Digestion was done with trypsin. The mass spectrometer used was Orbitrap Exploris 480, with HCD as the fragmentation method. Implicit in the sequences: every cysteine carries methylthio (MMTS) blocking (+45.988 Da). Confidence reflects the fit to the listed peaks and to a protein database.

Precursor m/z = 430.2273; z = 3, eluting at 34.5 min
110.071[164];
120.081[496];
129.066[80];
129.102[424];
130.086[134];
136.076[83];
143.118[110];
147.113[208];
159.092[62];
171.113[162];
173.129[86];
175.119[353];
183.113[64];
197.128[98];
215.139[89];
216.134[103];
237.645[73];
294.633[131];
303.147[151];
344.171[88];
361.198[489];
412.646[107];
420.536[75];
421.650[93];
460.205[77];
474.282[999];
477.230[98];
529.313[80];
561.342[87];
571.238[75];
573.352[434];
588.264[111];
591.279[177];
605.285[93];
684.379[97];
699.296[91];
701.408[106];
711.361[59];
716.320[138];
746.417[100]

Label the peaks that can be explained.
474.28 (y3); 361.20 (y2); 573.35 (y4); 175.12 (y1); 716.32 (b6); 294.63 (b5 2+); 588.26 (b5); 701.41 (y5); 216.13 (b2); 684.38 (y5-NH3); 699.30 (b6-NH3); 344.17 (y2-NH3); 460.21 (b4); 571.24 (b5-NH3); 237.65 (y3 2+); 159.09 (immonium W)

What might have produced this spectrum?
SKDEQQVIWR
Conf.: 98%
Competing matches: none

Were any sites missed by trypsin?
n = 1; after K2.